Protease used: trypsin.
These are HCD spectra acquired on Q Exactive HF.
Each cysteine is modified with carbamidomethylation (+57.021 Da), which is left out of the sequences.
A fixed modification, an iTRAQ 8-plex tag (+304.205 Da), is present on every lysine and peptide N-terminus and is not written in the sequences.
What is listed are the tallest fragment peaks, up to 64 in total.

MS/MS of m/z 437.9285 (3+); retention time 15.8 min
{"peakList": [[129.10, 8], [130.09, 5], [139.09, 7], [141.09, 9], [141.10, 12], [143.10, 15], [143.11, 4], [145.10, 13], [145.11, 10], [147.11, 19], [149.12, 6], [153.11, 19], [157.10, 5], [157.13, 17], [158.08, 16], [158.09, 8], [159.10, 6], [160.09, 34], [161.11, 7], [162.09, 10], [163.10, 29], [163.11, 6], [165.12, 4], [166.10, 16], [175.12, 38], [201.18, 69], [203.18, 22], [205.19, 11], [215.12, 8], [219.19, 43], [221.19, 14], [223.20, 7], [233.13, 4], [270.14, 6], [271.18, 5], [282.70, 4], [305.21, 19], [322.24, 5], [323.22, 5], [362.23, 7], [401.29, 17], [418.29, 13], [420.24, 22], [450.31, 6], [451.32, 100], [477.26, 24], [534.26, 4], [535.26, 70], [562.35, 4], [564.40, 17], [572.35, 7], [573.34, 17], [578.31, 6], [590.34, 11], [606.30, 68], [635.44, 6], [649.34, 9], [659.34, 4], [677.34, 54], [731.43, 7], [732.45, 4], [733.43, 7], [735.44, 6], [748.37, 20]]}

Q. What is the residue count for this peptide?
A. Its length is 7 residues.

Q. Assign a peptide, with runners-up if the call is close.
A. DDAAAIK
How sure: 0.98

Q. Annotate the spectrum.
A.
282.70: y2++
305.21: whole tag
420.24: b1
451.32: y1
535.26: b2
564.40: y2
578.31: a3
606.30: b3
635.44: y3
649.34: a4
677.34: b4
748.37: b5

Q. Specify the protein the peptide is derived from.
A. Large ribosomal subunit protein bL12 (rplL, B3DFA3), residues 111 to 117.

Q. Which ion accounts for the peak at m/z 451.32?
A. m/z 451.32 is due to y1, that is, the last residue (K), charge 1+.

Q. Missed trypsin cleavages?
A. No missed sites.